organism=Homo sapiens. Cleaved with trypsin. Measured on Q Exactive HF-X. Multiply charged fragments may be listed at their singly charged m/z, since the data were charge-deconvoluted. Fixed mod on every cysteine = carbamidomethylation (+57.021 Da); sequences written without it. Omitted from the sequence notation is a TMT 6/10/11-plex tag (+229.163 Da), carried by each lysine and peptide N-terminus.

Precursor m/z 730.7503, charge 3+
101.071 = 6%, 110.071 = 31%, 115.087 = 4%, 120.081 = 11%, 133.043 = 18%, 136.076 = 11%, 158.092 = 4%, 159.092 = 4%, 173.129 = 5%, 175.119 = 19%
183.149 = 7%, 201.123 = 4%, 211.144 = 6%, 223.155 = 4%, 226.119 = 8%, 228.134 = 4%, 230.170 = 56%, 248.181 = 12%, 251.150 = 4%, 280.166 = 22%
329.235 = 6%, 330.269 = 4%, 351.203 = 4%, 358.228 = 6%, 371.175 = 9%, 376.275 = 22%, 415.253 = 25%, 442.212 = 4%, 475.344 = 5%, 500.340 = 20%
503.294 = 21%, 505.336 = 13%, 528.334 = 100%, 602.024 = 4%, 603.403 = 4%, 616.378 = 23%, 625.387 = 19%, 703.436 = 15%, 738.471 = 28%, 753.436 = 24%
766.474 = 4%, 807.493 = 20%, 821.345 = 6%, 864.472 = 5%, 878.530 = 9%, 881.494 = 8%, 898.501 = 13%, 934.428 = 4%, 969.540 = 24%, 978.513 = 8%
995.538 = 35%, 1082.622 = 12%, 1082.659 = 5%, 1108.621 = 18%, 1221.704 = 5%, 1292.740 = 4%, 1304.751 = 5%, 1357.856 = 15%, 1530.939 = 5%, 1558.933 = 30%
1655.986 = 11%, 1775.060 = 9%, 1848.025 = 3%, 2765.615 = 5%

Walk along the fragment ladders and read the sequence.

For the precursor at m/z 730.7503 in charge state 3+, the neutral mass is 2189.229 Da.

Series: y; read from: C-terminus; start: water plus a proton (19.018):
y1 175.119: +156.101 = R
y 503.294: +328.175 = residues left unassigned
y 616.378: +113.084 = L/I
y 753.436: +137.058 = H
y 881.494: +128.058 = Q
y 995.538: +114.044 = N
y 1108.621: +113.083 = L/I
y 1221.704: +113.083 = L/I
y 1292.740: +71.036 = A
Beyond the last y ion, up to the whole peptide (MH+): 897.50 = residues left unassigned

The b ladder begins at 1.007 (a proton) and is read from the N-terminus:
b1 358.228: +357.221 = Q with the terminal +229.16
b2 415.253: +57.025 = G
b3 528.334: +113.081 = L/I
b4 625.387: +97.053 = P
b5 738.471: +113.084 = L/I
b6 898.501: +160.030 = C(+57.02)
b7 969.540: +71.039 = A
b8 1082.622: +113.082 = L/I

So far the sequence reads QGLPLCALLNQHL[328.175 Da]R, with masses in place of the unread parts. Mass does not tell L from I, so L stands for either.

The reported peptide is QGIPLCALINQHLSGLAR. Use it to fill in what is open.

The gap of 328.175 is SGLA, calculated 328.175.
Calculated mass 2189.231 Da; observed 2189.229 Da.

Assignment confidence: high
Peak annotations:
mz,ion
101.07,Imm-Q
110.07,Imm-H
133.04,Imm-C(cam)
158.09,y1-NH3
173.13,internal LS-CO
175.12,y1
183.15,internal IP-CO
201.12,internal LS
211.14,internal IP
223.16,internal HL-CO
228.13,internal IN
230.17,whole tag
251.15,internal HL
358.23,b1
371.18,internal PLC
415.25,b2
442.21,internal PLCA
500.34,a3
503.29,y5
528.33,b3
616.38,y6
625.39,b4
738.47,b5
753.44,y7
864.47,y8-NH3
881.49,y8
898.50,b6
969.54,b7
978.51,y9-NH3
995.54,y9
1082.62,b8
1108.62,y10
1221.70,y11
1292.74,y12